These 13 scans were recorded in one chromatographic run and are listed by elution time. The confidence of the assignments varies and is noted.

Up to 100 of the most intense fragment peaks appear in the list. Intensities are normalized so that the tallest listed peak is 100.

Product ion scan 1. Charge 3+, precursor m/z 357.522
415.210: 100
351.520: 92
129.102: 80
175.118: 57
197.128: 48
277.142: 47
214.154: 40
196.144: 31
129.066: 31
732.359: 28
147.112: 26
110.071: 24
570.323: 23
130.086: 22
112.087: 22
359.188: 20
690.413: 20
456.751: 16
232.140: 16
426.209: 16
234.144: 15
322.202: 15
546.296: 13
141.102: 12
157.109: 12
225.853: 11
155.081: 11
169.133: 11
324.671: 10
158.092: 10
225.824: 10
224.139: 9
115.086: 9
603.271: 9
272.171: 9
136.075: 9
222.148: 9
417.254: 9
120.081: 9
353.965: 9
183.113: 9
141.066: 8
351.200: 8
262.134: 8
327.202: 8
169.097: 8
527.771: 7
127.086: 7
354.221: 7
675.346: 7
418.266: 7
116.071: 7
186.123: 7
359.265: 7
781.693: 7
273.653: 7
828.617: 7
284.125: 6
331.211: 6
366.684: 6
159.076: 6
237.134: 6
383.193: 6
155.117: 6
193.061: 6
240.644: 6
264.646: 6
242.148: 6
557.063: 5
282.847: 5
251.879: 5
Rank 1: QIPGEEK(+57.02)GR
Estimated probability: 75%
Also possible: something unlisted (25%)
Neutral mass: 1069.544 Da
What each peak is: y7++ 415.210; p-H2O+++ 351.520; y1 175.118; y7+++ 277.142; a2 214.154; y6 732.359; immonium R-NH3 112.087; y2 232.140; y4 546.296; y1-H2O 157.109; y1-NH3 158.092; b2-H2O 224.139; y3 417.254; y5 675.346; y4++ 273.653; internal PGE 284.125; y6++ 366.684; y4-H2O++ 264.646; b2 242.148

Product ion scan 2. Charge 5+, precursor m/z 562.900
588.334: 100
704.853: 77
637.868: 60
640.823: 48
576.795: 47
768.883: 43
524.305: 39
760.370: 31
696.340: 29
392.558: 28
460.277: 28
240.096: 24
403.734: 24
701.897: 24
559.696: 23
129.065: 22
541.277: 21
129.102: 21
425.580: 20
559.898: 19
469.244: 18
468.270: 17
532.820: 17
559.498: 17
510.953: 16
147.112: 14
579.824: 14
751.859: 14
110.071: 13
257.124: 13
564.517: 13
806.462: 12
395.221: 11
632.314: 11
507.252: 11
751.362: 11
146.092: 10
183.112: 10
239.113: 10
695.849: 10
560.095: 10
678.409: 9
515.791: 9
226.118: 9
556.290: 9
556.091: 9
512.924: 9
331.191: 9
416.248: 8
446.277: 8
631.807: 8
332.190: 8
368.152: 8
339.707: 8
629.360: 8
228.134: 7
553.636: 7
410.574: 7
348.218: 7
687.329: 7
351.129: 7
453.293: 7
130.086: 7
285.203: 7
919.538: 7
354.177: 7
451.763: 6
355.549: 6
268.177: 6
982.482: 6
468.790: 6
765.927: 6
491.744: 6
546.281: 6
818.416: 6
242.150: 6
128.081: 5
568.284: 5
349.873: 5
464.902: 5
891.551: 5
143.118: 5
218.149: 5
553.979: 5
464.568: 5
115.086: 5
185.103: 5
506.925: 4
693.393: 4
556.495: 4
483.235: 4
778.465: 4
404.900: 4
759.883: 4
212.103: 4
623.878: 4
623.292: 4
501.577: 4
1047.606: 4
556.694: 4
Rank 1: KRPAPQQIQQVQQQAVQNRN(+0.98)HNAK
Estimated probability: 55%
Also possible: KRPAPQQIQQVQQQAVQN(+0.98)RNHNAK (30%); KRPAPQQIQQVQQQAVQ(+0.98)NRNHNAK (5%); KRPAPQQIQQVQQQAVQNRNHN(+0.98)AK (5%)
Neutral mass: 2809.464 Da
What each peak is (top candidate): b10++ 588.334; y12++ 704.853; b11++ 637.868; y11++ 640.823; y10++ 576.795; y13++ 768.883; b9++ 524.305; y13-NH3++ 760.370; y12-NH3++ 696.340; b10+++ 392.558; b8++ 460.277; b7++ 403.734; b12++ 701.897; p-NH3^5 isotope 559.696; y9++ 541.277; y1-H2O 129.102; b11+++ 425.580; p-NH3^5 2nd isotope 559.898; y4 469.244; b12+++ 468.270; p-NH3^5 559.498; b13+++ 510.953; y1 147.112; b10-NH3++ 579.824; immonium H 110.071; internal QQ 257.124; b7 806.462; b7-NH3++ 395.221; y11-NH3++ 632.314; p-NH3^5 3rd isotope 560.095; b6 678.409; b9-NH3++ 515.791; internal PQ 226.118; y13+++ 512.924; b6-NH3++ 331.191; y3 332.190; b6++ 339.707; b11-NH3++ 629.360; internal QV 228.134; b14+++ 553.636; b4 453.293; y1-NH3 130.086; b2 285.203; b8 919.538; internal PQQ 354.177; b8-NH3++ 451.763; b2-NH3 268.177; y8 982.482; b13++ 765.927; y8++ 491.744; y14++ 818.416; internal QI 242.150; y10-NH3++ 568.284; b9+++ 349.873; a8 891.551; y2 218.149; b12-NH3++ 693.393; y8-NH3++ 483.235; a7 778.465; b9 1047.606

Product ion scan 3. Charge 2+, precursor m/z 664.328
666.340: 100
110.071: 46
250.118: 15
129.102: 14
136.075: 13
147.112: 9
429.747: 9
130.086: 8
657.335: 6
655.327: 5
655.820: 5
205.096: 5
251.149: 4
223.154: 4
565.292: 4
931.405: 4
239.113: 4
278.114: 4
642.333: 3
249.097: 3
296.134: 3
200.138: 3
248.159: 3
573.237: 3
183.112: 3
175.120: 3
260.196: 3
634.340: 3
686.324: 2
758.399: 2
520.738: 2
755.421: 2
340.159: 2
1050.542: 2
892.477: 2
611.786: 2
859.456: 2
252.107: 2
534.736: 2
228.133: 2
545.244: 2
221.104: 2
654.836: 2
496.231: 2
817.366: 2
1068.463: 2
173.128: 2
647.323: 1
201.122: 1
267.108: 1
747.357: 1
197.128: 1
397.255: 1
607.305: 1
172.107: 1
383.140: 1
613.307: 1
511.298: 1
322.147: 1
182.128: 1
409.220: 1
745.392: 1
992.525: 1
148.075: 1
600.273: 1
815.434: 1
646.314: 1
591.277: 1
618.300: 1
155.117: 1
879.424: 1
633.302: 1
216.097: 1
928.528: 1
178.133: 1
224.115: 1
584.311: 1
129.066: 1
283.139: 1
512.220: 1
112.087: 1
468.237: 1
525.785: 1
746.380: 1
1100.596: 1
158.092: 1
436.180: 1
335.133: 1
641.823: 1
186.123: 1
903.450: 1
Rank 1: (+57.02)-GYGTHLMNHLK
Estimated probability: 85%
Also possible: something unlisted (15%)
Neutral mass: 1326.641 Da
What each peak is: immonium H 110.071; a2 250.118; y1-H2O 129.102; immonium Y 136.075; y1 147.112; y1-NH3 130.086; p-H2O++ 655.327; p-NH3++ 655.820; b8 931.405; b2 278.114; y5 642.333; internal GTH 296.134; b5 573.237; y2 260.196; b6 686.324; y6 755.421; y9 1050.542; y7 892.477; b9++ 534.736; a5 545.244; internal HLMN 496.231; b7 817.366; b9 1068.463; y3 397.255; y10++ 607.305; y4 511.298; internal GTHL 409.220; b10++ 591.277; b4 436.180; b3 335.133

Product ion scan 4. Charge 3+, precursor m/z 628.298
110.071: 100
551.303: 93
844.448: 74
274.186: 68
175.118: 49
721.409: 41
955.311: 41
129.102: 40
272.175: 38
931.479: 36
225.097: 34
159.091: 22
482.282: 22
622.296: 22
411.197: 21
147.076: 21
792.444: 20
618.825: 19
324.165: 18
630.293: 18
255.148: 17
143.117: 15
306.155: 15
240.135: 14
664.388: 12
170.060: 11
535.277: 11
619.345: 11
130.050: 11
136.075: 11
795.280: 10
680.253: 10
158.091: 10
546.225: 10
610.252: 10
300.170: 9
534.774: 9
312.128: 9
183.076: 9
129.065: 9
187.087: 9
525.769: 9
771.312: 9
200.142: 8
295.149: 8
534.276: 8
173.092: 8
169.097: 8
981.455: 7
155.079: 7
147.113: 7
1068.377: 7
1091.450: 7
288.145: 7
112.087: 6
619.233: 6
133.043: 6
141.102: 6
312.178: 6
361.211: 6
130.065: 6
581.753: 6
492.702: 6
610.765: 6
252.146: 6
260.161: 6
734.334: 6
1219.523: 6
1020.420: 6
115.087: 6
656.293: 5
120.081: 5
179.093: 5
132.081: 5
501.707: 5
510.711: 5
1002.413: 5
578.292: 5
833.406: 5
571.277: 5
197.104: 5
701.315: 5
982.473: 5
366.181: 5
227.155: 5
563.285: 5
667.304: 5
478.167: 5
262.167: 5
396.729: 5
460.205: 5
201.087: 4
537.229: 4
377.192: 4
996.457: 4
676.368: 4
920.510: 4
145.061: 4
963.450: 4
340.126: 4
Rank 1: EAEKSEDSSGAAGLS(-18.01)GLHR
Estimated probability: 90%
Neutral mass: 1881.872 Da
What each peak is: immonium H 110.071; y5 551.303; y1 175.118; y7 721.409; y4 482.282; p-H2O+++ 622.296; y8 792.444; internal GLS(-18.01) 240.135; y6 664.388; y1-NH3 158.091; b11++ 546.225; b13++ 610.252; b2-H2O 183.076; b7-H2O 771.312; y2-NH3 295.149; y5-NH3 534.276; a2 173.092; b11 1091.450; immonium R-NH3 112.087; y2 312.178; y7++ 361.211; b12++ 581.753; b13 1219.523; b10 1020.420; b6-H2O 656.293; b10-H2O++ 501.707; b10++ 510.711; b10-H2O 1002.413; y17-NH3++ 833.406; b15++ 701.315; y8++ 396.729; internal KSED 460.205; b2 201.087; b11-H2O++ 537.229; internal S(-18.01)GLH 377.192; y10 920.510

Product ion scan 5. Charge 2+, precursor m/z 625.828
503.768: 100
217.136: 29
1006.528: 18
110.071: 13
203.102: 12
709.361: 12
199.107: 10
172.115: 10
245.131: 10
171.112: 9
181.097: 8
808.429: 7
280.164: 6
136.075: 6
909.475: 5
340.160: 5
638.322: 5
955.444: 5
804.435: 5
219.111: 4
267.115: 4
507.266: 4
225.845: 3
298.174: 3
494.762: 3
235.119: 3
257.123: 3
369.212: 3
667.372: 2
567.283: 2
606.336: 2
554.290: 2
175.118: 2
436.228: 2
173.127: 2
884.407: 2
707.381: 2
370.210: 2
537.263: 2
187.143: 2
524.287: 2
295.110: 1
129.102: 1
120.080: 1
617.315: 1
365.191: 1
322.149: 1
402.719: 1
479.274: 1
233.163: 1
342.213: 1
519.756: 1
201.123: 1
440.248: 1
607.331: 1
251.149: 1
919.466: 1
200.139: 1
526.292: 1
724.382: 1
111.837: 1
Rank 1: MIPTVAANIHPS
Estimated probability: 99%
Neutral mass: 1249.641 Da
What each peak is: y10++ 503.768; a2 217.136; y10 1006.528; immonium H 110.071; y2 203.102; y7 709.361; internal PT 199.107; b2 245.131; internal VA 171.112; internal PT-H2O 181.097; y8 808.429; internal PTV-H2O 280.164; y9 909.475; y3 340.160; y6 638.322; internal PTV 298.174; y10-H2O++ 494.762; internal HP 235.119; internal AAN 257.123; internal PTVA 369.212; y5 567.283; internal PTVAAN 554.290; internal ANIH 436.228; internal TV-CO 173.127; internal AANI 370.210; b5-H2O 524.287; p-NH3++ 617.315; internal NIH 365.191; y3-H2O 322.149; internal TV 201.123; internal PTVAA 440.248; internal IH 251.149

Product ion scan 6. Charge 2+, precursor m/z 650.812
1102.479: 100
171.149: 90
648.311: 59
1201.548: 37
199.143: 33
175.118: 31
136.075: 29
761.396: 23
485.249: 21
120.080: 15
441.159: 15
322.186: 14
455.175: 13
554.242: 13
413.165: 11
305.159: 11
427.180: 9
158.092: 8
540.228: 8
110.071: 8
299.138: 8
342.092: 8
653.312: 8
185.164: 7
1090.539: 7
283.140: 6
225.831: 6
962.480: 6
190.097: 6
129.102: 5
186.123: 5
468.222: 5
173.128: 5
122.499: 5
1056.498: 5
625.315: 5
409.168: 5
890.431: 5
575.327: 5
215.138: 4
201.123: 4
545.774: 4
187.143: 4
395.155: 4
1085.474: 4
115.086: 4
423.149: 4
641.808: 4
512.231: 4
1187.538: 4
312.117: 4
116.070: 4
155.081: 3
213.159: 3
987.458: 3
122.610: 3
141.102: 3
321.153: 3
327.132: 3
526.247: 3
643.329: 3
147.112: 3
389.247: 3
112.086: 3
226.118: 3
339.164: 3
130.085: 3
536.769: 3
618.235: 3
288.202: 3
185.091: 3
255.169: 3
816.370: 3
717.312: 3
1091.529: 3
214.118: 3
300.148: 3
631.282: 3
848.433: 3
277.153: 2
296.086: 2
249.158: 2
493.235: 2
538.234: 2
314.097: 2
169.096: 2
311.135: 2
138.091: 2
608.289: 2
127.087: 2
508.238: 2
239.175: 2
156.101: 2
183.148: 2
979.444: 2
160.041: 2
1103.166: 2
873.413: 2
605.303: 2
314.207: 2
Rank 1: VVDD(-18.01)EIYYFR
Estimated probability: 60%
Also possible: VVD(-18.01)DEIYYFR (30%)
Neutral mass: 1299.609 Da
What each peak is (top candidate): y8 1102.479; a2 171.149; y4 648.311; y9 1201.548; b2 199.143; y1 175.118; immonium Y 136.075; y5 761.396; y3 485.249; immonium F 120.080; internal VDD(-18.01)E 441.159; y2 322.186; internal DD(-18.01)EI 455.175; y2-NH3 305.159; y1-NH3 158.092; b5 540.228; internal YY-CO 299.138; internal DD(-18.01)E 342.092; b6 653.312; y3-NH3 468.222; a6 625.315; y6 890.431; p-H2O++ 641.808; a5 512.231; internal VDD(-18.01) 312.117; y7 987.458; internal YY 327.132; immonium R-NH3 112.086; b7 816.370; y4-NH3 631.282; internal IY 277.153; internal IY-CO 249.158; internal YF 311.135; b8 979.444; y6-NH3 873.413

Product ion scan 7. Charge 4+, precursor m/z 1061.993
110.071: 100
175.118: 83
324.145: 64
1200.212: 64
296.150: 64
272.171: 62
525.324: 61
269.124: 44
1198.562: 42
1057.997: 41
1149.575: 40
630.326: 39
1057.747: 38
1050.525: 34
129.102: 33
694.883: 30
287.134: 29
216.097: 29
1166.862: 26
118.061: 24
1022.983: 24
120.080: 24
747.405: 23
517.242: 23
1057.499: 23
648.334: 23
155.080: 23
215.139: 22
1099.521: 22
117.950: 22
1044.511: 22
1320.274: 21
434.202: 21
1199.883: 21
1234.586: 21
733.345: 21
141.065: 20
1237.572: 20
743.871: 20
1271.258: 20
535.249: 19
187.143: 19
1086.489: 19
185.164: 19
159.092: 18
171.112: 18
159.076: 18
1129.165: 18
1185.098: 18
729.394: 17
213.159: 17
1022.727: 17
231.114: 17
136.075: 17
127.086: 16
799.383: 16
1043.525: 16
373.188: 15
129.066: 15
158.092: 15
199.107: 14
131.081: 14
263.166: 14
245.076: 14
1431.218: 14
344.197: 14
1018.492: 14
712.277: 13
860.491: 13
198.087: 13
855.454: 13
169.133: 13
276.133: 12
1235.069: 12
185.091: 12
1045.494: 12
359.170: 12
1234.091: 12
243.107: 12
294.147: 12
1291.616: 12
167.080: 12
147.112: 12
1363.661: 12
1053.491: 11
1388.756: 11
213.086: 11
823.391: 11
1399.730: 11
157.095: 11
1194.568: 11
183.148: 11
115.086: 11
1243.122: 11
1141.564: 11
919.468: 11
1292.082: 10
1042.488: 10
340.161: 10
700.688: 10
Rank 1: ASQFTIVLEDEGSQGTDAPTPGNAENEPPEKETLS(+79.97)PPRR
Estimated probability: 80%
Also possible: ASQFTIVLEDEGSQGTDAPTPGNAENEPPEKET(+79.97)LSPPRR (5%)
Neutral mass: 4243.943 Da
What each peak is (top candidate): y1 175.118; y33+++ isotope 1200.212; y4 525.324; b3-H2O 269.124; y21++ 1198.562; p-NH3++++ isotope 1057.997; y21-H3PO4++ 1149.575; b6-H2O 630.326; p-NH3++++ 1057.747; y19-H3PO4++ 1050.525; y12-H3PO4++ 694.883; b3 287.134; internal SQ 216.097; y32+++ 1166.862; immonium F 120.080; b7 747.405; b5-H2O 517.242; p-H2O++++ 1057.499; b6 648.334; internal PG 155.080; internal TI 215.139; y19++ 1099.521; y36+++ 1320.274; b4 434.202; y33+++ 1199.883; y22++ isotope 1234.586; y19+++ 733.345; b2-H2O 141.065; y34+++ 1237.572; y12++ 743.871; y35+++ 1271.258; b5 535.249; internal TI-CO 187.143; internal IV-CO 185.164; internal PT-CO 171.112; b2 159.076; y31+++ 1129.165; y22-H3PO4++ 1185.098; b7-H2O 729.394; internal IV 213.159; internal PG-CO 127.086; y21+++ 799.383; y1-NH3 158.092; internal PT 199.107; a2 131.081; y4++ 263.166; internal ED 245.076; b8 860.491; internal SQ-H2O 198.087; internal QF 276.133; y22++ 1234.091; internal GNA 243.107; y12-H3PO4 1388.756; y18-NH3++ 1042.488; internal PGNA 340.161

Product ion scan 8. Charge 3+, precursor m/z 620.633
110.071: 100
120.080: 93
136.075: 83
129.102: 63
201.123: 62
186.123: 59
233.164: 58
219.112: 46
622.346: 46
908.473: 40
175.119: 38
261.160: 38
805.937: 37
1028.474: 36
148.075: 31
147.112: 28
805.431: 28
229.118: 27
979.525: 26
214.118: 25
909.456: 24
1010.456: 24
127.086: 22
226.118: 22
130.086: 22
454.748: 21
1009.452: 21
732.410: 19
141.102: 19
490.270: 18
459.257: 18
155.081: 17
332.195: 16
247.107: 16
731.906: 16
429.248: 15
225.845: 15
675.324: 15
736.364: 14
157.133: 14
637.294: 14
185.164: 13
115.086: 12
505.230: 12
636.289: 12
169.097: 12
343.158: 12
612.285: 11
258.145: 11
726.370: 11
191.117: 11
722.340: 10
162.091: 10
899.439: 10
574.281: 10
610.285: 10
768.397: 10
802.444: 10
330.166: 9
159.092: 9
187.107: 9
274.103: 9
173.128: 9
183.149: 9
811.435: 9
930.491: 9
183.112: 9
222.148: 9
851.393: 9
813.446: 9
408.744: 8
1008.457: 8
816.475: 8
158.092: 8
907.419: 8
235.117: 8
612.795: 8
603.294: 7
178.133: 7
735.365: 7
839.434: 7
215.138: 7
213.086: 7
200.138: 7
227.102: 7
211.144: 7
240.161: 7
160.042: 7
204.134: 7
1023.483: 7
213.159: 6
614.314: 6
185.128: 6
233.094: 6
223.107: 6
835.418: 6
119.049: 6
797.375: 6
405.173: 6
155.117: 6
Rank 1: YSDVSGLLANYTDPQSK selected as M+2
Estimated probability: 70%
Also possible: something unlisted (30%)
Neutral mass: 1858.877 Da (M+2 peak)
What each peak is: immonium Y 136.075; y1-H2O 129.102; y1 147.112; y1-NH3 130.086; y4 459.257; y6 675.324; b7 722.340; y5 574.281; y9 1023.483; b2-H2O 233.094; a2 223.107; b8 835.418

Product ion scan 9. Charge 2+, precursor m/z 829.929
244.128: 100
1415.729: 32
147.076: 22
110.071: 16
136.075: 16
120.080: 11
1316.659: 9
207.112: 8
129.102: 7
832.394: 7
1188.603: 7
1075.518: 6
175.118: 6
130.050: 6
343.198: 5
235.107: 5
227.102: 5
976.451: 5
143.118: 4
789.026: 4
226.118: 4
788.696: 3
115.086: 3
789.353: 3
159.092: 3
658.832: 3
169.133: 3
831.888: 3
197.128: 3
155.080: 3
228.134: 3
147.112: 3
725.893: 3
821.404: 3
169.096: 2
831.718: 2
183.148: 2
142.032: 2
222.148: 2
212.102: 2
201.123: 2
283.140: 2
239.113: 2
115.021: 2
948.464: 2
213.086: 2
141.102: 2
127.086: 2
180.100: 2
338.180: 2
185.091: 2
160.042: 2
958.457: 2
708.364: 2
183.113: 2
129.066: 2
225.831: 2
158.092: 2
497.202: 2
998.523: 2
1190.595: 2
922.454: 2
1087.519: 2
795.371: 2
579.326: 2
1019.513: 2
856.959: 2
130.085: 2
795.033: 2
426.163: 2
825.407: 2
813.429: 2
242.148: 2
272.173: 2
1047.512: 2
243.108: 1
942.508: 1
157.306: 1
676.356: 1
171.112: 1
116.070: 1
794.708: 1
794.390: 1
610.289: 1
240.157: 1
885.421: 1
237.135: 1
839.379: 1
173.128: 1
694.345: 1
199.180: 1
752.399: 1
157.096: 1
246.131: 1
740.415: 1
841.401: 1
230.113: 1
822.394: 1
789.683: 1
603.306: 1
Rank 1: AYFDLQTHVIQVPQ
Estimated probability: 99%
Neutral mass: 1657.843 Da
What each peak is: y2 244.128; b12 1415.729; y1 147.076; immonium H 110.071; immonium Y 136.075; immonium F 120.080; b11 1316.659; a2 207.112; b10 1188.603; b9 1075.518; y1-NH3 130.050; y3 343.198; b2 235.107; y2-NH3 227.102; b8 976.451; y2-H2O 226.118; b11++ 658.832; internal VP-CO 169.133; internal VP 197.128; internal QV 228.134; internal QT-H2O 212.102; internal TH 239.113; internal THV 338.180; b12++ 708.364; y1-H2O 129.066; b4 497.202; internal YFD 426.163; internal LQ 242.148; b5 610.289; internal HV 237.135; internal QT 230.113

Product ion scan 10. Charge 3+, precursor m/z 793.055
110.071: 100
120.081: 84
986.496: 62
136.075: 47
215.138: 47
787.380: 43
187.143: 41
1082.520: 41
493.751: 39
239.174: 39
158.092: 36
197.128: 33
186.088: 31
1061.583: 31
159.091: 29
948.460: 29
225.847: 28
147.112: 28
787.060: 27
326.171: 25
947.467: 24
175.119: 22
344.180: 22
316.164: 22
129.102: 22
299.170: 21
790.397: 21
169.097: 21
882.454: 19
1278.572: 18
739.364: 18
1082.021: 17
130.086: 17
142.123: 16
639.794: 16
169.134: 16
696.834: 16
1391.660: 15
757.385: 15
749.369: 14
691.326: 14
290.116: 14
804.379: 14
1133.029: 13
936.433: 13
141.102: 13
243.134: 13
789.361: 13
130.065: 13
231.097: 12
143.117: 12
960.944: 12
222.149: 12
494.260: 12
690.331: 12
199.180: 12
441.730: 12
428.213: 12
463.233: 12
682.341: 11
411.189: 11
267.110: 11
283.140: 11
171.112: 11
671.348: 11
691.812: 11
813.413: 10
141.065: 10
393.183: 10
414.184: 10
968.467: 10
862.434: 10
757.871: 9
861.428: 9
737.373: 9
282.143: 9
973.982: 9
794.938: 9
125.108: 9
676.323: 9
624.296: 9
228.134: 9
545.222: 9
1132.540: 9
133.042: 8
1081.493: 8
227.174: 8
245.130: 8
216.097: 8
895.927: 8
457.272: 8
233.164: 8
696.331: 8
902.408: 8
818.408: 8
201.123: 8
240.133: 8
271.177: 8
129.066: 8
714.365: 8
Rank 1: unidentified
Neutral mass: 2376.143 Da

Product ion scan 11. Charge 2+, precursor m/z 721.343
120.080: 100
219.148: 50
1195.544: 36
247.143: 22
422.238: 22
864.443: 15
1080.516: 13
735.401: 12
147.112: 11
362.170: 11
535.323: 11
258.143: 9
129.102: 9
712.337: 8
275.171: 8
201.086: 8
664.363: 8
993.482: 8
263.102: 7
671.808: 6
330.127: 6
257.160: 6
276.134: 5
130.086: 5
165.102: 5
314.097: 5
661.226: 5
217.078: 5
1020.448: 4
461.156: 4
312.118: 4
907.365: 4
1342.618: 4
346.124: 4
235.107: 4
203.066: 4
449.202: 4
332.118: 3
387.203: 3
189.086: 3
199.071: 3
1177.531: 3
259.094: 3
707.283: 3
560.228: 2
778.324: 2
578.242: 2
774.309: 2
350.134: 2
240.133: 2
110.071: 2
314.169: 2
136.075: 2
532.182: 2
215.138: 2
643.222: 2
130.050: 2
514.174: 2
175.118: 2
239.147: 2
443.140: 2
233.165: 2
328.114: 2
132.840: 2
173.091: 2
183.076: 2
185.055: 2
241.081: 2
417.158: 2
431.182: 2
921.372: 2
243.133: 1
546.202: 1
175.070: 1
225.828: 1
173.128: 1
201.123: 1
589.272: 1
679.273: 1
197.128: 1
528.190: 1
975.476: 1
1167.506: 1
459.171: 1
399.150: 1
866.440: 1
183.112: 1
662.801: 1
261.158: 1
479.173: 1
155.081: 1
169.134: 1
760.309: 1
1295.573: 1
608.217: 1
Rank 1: VFDSEEAEIFQK
Estimated probability: 99%
Neutral mass: 1440.671 Da
What each peak is: immonium F 120.080; a2 219.148; y10 1195.544; b2 247.143; y3 422.238; y7 864.443; y9 1080.516; y6 735.401; y1 147.112; b3 362.170; y4 535.323; y2-NH3 258.143; y1-H2O 129.102; p-H2O++ 712.337; y2 275.171; internal EA 201.086; y5 664.363; y8 993.482; internal FD 263.102; y11++ 671.808; internal EEA 330.127; y2-H2O 257.160; internal FQ 276.134; y1-NH3 130.086; b9 1020.448; internal EEA-H2O 312.118; b8 907.365; y11 1342.618; internal SEE 346.124; internal FD-CO 235.107; internal DS 203.066; b4 449.202; y10-H2O 1177.531; internal EE 259.094; b6 707.283; b5-H2O 560.228; b7 778.324; b5 578.242; internal FDS 350.134; internal AEI 314.169; internal EI-CO 215.138; internal IF-CO 233.165; internal SEE-H2O 328.114; internal EA-CO 173.091; internal EA-H2O 183.076; internal DS-H2O 185.055; internal EE-H2O 241.081; internal SEEA 417.158; internal EI 243.133; internal DS-CO 175.070; y10-H2O++ 589.272; y8-H2O 975.476; b10 1167.506; internal EEAE 459.171; y11-H2O++ 662.801; internal IF 261.158; internal FDSE 479.173; b7-H2O 760.309; b11 1295.573

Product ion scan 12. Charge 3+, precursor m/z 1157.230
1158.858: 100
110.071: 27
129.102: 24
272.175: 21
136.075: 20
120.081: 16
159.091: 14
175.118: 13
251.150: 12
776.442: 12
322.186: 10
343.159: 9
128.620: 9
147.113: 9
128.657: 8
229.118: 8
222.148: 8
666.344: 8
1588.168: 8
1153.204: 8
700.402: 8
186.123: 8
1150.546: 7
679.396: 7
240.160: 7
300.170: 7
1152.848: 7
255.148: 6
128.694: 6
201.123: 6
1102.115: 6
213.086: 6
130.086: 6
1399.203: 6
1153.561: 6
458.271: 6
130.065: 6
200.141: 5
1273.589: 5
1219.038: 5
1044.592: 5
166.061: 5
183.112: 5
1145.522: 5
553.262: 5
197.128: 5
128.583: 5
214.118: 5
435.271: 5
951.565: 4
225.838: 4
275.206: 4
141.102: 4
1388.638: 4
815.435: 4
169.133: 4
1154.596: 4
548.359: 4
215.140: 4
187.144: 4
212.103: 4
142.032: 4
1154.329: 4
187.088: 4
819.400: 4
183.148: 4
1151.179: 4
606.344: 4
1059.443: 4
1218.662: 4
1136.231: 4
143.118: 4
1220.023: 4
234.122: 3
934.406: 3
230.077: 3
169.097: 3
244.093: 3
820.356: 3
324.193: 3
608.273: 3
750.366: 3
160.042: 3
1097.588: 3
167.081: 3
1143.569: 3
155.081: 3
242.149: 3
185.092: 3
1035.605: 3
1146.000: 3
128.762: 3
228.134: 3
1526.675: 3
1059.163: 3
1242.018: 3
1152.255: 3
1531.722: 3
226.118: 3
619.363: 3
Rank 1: QVLDN(-17.03)LTMEKSDLEMQYETLQEELM(+15.99)ALKK
Estimated probability: 30%
Also possible: something unlisted (70%)
Neutral mass: 3468.668 Da
What each peak is: y1-H2O 129.102; immonium Y 136.075; y1 147.113; b6 666.344; y1-NH3 130.086; a2 200.141; b5 553.262; y2 275.206; y10 1218.662; b3-NH3 324.193; b7-NH3 750.366; b2 228.134

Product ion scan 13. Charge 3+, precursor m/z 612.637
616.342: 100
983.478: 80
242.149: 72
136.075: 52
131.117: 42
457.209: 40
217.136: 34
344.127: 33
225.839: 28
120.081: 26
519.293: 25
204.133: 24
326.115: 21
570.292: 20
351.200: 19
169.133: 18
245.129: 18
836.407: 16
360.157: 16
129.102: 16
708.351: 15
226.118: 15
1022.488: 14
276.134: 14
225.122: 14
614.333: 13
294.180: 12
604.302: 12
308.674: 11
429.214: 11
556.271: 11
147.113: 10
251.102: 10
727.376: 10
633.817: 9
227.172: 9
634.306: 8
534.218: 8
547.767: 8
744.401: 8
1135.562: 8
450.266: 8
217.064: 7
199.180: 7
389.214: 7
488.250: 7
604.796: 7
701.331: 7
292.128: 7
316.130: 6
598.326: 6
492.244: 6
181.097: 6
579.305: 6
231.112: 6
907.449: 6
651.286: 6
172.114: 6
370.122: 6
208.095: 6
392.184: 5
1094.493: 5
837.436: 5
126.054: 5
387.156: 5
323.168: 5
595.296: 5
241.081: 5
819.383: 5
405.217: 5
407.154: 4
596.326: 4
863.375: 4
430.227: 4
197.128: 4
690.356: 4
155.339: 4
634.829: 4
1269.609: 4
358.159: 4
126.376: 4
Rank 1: C(+39.99)TVLLMLDYQPPQFK
Estimated probability: 70%
Also possible: something unlisted (30%)
Neutral mass: 1834.889 Da
What each peak is: y5 616.342; immonium Y 136.075; b4 457.209; b3 344.127; immonium F 120.081; y4 519.293; b3-H2O 326.115; b5 570.292; internal MLD 360.157; y1-H2O 129.102; y8 1022.488; y2 294.180; y5++ 308.674; a4 429.214; y1 147.113; y6-NH3 727.376; y10++ 633.817; y6 744.401; y9 1135.562; a2 217.064; b6 701.331; a3 316.130; internal QPP 323.168; y3-NH3 405.217; internal DYQ 407.154; y11++ 690.356

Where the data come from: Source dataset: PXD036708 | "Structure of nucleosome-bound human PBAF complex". Sampled organism(s): Homo sapiens. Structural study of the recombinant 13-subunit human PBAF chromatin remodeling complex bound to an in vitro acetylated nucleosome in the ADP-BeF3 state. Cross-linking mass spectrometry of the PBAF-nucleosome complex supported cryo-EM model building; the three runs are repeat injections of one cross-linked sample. Conditions of this sample: strain: Expi293F; material: purified recombinant PBAF complex bound to acetylated nucleosome; treatment: DSS cross-linking with ADP-BeF3. enzyme=trypsin. Fragmentation by HCD; spectra measured on Q Exactive.